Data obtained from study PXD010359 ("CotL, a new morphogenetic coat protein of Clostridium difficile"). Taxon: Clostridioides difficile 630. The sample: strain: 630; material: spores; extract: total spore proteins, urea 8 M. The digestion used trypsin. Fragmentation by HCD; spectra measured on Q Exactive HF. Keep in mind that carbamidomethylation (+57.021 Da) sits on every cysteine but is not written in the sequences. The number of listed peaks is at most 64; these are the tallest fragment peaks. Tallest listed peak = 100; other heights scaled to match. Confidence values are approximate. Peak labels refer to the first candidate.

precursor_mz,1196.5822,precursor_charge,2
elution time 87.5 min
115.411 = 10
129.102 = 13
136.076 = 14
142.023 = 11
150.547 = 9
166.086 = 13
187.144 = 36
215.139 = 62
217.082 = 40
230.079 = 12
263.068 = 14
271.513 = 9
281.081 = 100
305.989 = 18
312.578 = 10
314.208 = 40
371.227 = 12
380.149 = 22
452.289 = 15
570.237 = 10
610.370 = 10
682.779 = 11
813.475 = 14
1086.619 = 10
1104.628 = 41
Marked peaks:
281.081: y2+
380.149: y3+
215.139: b2+
314.208: b3+
813.475: b8+
1104.628: b10+
217.082: y2-CH4SO+
263.068: y2-H2O+
452.289: b5-H2O+
1086.619: b10-H2O+
187.144: a2+
371.227: int VGLT
136.076: immonium Y
ID: TLVVGLTEKYPLYEEYNVM(+15.99)D
Conf.: good
Cleavages seen: 6 of 19; Source protein: Serine hydroxymethyltransferase (glyA, Q183G0); Organism: Clostridioides difficile; Precursor neutral mass: 2391.150 Da; Order taken from the database: T1-L2, V4-E8, K9-Y10, P11-N17, M19-D20